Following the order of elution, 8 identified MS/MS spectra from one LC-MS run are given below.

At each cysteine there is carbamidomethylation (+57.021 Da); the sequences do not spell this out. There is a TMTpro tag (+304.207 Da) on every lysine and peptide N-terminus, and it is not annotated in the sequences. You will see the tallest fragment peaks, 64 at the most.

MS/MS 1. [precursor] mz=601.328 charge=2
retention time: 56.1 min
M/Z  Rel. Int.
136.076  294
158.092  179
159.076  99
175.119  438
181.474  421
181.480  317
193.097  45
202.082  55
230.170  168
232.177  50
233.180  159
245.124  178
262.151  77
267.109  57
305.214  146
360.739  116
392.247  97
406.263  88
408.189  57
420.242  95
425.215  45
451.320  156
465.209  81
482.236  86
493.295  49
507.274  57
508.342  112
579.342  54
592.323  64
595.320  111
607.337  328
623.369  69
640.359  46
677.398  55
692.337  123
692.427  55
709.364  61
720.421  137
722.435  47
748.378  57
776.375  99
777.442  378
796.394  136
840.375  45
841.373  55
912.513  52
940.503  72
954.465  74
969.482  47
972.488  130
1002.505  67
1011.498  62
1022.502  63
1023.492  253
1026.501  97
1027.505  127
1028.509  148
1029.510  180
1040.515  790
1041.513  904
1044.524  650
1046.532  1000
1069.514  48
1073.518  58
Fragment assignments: 175.119 y1 +R, 262.151 y2 +S, 425.215 y3 +Y, 482.236 y4 +G, 595.320 y5 +L, 709.364 y6 +N, 796.394 y7 +S, 406.263 b1 +T, 493.295 b2 +S, 607.337 b3 +N, 720.421 b4 +L, 777.442 b5 +G, 940.503 b6 +Y, 158.092 y1-NH3, 245.124 y2-NH3, 408.189 y3-NH3, 465.209 y4-NH3, 692.337 y6-NH3, 579.342 a3, 692.427 a4, 912.513 a6, 592.323 precursor-H2O++, 136.076 imm. Y, 305.214 cleaved tag
Best match: TSNLGYSR (prob. 99%)
Bonds covered: 7 of 7

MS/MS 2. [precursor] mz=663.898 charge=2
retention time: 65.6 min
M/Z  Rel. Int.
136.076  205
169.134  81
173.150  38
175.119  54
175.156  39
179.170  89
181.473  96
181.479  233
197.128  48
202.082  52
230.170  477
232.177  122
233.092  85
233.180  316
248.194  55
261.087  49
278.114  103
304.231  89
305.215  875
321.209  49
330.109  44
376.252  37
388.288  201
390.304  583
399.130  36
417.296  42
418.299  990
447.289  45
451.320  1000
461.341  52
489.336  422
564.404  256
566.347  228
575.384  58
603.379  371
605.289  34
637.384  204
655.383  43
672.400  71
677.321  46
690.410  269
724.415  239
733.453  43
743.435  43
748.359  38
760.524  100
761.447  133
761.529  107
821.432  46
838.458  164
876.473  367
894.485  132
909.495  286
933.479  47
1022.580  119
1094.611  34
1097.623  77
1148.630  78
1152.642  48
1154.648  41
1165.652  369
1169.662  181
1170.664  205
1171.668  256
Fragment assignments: 451.320 y1 +K, 566.347 y2 +D, 637.384 y3 +A, 724.415 y4 +S, 838.458 y5 +N, 909.495 y6 +A, 418.299 b1 +L, 489.336 b2 +A, 603.379 b3 +N, 690.410 b4 +S, 761.447 b5 +A, 876.473 b6 +D, 821.432 y5-NH3, 672.400 b4-H2O, 743.435 b5-H2O, 390.304 a1, 461.341 a2, 575.384 a3, 733.453 a5, 655.383 precursor-NH3++, 202.082 internal NS, 305.215 cleaved tag
Best match: LANSADK (prob. 99%)
Bonds covered: 6 of 6

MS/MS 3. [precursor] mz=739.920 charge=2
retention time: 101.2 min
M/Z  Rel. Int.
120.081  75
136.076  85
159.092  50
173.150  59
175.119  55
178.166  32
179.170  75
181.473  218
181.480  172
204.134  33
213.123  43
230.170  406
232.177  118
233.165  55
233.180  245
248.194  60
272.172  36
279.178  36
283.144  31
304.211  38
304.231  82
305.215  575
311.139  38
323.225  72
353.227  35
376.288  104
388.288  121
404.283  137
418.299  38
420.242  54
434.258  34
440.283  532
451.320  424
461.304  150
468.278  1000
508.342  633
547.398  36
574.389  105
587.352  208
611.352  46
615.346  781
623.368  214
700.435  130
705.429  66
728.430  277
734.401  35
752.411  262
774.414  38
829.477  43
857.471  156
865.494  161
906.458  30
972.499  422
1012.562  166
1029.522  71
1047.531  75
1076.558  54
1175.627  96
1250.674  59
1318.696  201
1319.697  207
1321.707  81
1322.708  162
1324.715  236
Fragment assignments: 451.320 y1 +K, 611.352 y2 +C, 774.414 y3 +Y, 404.283 b1 +V, 461.304 b2 +G, 574.389 b3 +I, 705.429 b4 +M, 376.288 a1, 136.076 imm. Y, 305.215 cleaved tag
Best match: VGIMYCK (prob. 90%)
Bonds covered: 6 of 6
Probable co-eluting peptide: YFIEDGK, 2+, precursor 740.42. Ions: 508.342 y2, 615.346 b2, 623.368 y3, 728.430 b3, 752.411 y4, 857.471 b4, 865.494 y5, 972.499 b5, 1012.562 y6, 1029.522 b6

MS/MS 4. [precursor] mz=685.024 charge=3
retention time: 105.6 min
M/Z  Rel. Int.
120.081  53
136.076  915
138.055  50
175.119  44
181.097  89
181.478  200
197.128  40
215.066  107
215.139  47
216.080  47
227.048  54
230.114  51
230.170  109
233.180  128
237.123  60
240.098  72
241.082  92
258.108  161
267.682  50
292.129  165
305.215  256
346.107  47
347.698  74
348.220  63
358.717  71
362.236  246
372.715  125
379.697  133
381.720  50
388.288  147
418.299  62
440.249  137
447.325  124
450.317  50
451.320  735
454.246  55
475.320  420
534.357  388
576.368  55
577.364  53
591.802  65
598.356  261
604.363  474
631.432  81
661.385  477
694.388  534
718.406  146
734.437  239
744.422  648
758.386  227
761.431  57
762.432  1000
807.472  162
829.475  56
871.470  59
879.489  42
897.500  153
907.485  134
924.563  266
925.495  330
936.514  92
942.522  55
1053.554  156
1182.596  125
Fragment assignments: 451.320 y1 +K, 598.356 y2 +M[Oxidation], 758.386 y3 +C, 379.697 y3++, 871.470 y4 +L, 362.236 b1 +G, 475.320 b2 +I, 604.363 b3 +E, 661.385 b4 +G, 762.432 b5 +T, 925.495 b6 +Y, 1053.554 b7 +Q, 1182.596 b8 +E, 534.357 y2-CH4SO, 694.388 y3-CH4SO, 347.698 y3-CH4SO++, 807.472 y4-CH4SO, 936.514 y5-CH4SO, 744.422 b5-H2O, 907.485 b6-H2O, 447.325 a2, 576.368 a3, 734.437 a5, 897.500 a6, 230.114 internal QE-CO, 240.098 internal QE-H2O, 258.108 internal QE, 292.129 internal YQ, 136.076 imm. Y, 305.215 cleaved tag
Best match: GIEGTYQELCM[Oxidation]K (prob. 99%)
Bonds covered: 11 of 11

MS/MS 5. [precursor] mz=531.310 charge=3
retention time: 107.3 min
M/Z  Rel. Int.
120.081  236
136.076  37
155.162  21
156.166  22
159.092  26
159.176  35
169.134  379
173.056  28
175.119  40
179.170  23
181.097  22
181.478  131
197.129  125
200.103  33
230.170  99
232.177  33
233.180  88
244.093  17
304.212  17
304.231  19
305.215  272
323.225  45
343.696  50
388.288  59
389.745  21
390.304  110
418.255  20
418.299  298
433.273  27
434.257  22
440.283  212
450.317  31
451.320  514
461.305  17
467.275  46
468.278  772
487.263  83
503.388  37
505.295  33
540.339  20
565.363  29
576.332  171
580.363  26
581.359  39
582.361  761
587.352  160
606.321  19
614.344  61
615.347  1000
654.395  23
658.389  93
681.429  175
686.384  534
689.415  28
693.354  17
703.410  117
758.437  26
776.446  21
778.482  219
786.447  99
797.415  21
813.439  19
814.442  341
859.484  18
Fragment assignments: 451.320 y1 +K, 582.361 y2 +M, 681.429 y3 +V, 778.482 y4 +P, 389.745 y4++, 468.278 b1 +Y, 615.347 b2 +F, 686.384 b3 +A, 814.442 b4 +Q, 797.415 b4-NH3, 440.283 a1, 587.352 a2, 658.389 a3, 786.447 a4, 169.134 internal PV-CO, 197.129 internal PV, 200.103 internal AQ, 120.081 imm. F, 136.076 imm. Y, 305.215 cleaved tag
Best match: YFAQPVMK (prob. 99%)
Bonds covered: 7 of 7

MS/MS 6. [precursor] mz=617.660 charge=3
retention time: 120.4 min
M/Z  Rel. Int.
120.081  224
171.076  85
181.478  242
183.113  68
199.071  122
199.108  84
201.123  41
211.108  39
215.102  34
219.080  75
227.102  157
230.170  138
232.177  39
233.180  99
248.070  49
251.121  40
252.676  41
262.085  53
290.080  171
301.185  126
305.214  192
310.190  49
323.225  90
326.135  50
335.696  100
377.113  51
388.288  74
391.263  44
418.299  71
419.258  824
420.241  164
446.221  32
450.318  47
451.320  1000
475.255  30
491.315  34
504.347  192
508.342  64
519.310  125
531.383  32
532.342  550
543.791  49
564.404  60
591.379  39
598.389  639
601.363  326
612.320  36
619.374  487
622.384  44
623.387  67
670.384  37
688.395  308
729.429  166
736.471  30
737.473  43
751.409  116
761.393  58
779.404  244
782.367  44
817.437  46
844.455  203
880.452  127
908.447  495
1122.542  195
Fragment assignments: 451.320 y1 +K, 598.389 y2 +F, 729.429 y3 +M, 844.455 y4 +D, 419.258 b1 +N, 532.342 b2 +I, 619.374 b3 +S, 779.404 b4 +C, 908.447 b5 +E, 1122.542 b7 +VD, 601.363 b3-H2O, 761.393 b4-H2O, 391.263 a1, 504.347 a2, 591.379 a3, 751.409 a4, 880.452 a5, 183.113 internal IS-H2O, 201.123 internal IS, 215.102 internal VD, 248.070 internal SC, 262.085 internal CE-CO, 290.080 internal CE, 377.113 internal SCE, 120.081 imm. F, 305.214 cleaved tag
Best match: NISCEVDMFK (prob. 99%)
Bonds covered: 9 of 9

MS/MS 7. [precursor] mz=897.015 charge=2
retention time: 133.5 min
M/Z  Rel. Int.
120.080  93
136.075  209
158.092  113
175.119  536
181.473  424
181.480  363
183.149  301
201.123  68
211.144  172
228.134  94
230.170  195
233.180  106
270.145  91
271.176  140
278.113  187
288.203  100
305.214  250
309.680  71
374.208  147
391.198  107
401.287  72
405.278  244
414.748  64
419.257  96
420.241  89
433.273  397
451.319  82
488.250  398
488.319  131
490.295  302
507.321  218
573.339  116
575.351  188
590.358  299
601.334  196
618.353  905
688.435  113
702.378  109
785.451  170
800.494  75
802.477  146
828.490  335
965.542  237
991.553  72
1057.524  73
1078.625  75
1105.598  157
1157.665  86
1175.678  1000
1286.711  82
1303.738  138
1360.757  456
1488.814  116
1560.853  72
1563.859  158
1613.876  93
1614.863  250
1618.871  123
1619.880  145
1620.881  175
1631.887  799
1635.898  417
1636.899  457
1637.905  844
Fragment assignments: 175.119 y1 +R, 288.203 y2 +L, 401.287 y3 +L, 488.319 y4 +S, 575.351 y5 +S, 688.435 y6 +I, 802.477 y7 +N, 965.542 y8 +Y, 1078.625 y9 +I, 1175.678 y10 +P, 1303.738 y11 +Q, 1360.757 y12 +G, 433.273 b1 +Q, 490.295 b2 +G, 618.353 b3 +Q, 828.490 b5 +PI, 991.553 b6 +Y, 1105.598 b7 +N, 158.092 y1-NH3, 271.176 y2-NH3, 785.451 y7-NH3, 1157.665 y10-H2O, 1286.711 y11-NH3, 1488.814 b11-NH3, 405.278 a1, 590.358 a3, 800.494 a5, 183.149 internal PI-CO, 201.123 internal IS, 211.144 internal PI, 228.134 internal NI, 278.113 internal YN, 374.208 internal PIY, 391.198 internal IYN, 488.250 internal PIYN, 601.334 internal PIYNI, 136.075 imm. Y, 305.214 cleaved tag
Best match: QGQPIYNISSLLR (prob. 99%)
Bonds covered: 12 of 12

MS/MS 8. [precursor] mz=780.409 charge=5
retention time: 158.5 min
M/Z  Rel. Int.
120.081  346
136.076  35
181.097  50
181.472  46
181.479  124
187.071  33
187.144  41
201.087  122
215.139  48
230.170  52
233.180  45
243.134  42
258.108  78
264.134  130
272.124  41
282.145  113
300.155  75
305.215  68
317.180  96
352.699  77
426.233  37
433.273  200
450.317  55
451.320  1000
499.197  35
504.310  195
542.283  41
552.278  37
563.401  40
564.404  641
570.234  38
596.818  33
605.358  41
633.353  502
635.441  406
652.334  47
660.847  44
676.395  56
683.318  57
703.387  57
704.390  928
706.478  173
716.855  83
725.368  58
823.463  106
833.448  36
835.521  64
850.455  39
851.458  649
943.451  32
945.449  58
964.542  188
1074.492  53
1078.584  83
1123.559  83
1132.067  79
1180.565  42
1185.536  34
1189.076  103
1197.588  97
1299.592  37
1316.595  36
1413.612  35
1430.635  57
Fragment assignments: 451.320 y1 +K, 564.404 y2 +I, 635.441 y3 +A, 706.478 y4 +A, 835.521 y5 +E, 433.273 b1 +Q, 504.310 b2 +A, 633.353 b3 +E, 704.390 b4 +A, 851.458 b5 +F, 964.542 b6 +L, 1078.584 b7 +N, 1132.067 b17++, 1197.588 b18++ +M, 833.448 b5-H2O, 1123.559 b17-NH3++, 1189.076 b18-NH3++, 605.358 a3, 676.395 a4, 823.463 a5, 187.071 internal EG, 187.144 internal TL-CO, 201.087 internal AE, 215.139 internal TL, 243.134 internal LE, 258.108 internal QE, 272.124 internal AEA, 282.145 internal PTT-H2O, 300.155 internal PTT, 499.197 internal HTEM, 542.283 internal PTTLE, 120.081 imm. F, 136.076 imm. Y, 305.215 cleaved tag
Best match: QAEAFLNNQEYVLAHTEMPTTLEGAEAAIK (prob. 90%)
Bonds covered: 14 of 29

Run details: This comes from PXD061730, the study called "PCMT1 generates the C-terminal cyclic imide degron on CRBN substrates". The study covers Homo sapiens and Mus musculus. Sample conditions: run type: fraction series; material: hippocampus; tmt channels: wild type and Crbn knockout mice (4 each); fraction: 7. Digestion enzyme: trypsin. The peptide ions were fragmented by HCD; the mass spectrometer was Orbitrap Eclipse.